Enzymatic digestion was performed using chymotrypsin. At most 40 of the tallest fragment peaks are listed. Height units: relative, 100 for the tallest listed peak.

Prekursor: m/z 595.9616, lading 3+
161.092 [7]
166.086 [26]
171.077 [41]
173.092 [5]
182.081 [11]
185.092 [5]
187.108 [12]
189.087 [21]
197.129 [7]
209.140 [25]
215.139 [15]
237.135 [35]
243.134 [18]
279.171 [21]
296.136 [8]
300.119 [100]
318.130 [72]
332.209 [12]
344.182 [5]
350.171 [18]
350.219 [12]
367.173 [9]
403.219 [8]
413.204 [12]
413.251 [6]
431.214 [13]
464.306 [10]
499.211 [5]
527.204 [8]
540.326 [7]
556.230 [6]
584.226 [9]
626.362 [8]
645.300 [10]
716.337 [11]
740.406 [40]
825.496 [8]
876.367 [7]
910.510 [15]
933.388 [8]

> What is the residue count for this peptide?
17 residues long.

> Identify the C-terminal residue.
Phenylalanine (F)

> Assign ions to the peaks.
[(166.086, "y1"), (350.171, "y3"), (645.300, "y6"), (716.337, "y7"), (876.367, "y8"), (933.388, "y9"), (626.362, "b6"), (740.406, "b7"), (910.510, "b9"), (173.092, "a2"), (296.136, "internal TGH"), (367.173, "internal ATGH")]

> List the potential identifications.
AEGRLVNLGC[Carbamidomethyl]ATGHPSF
Confidence: near certain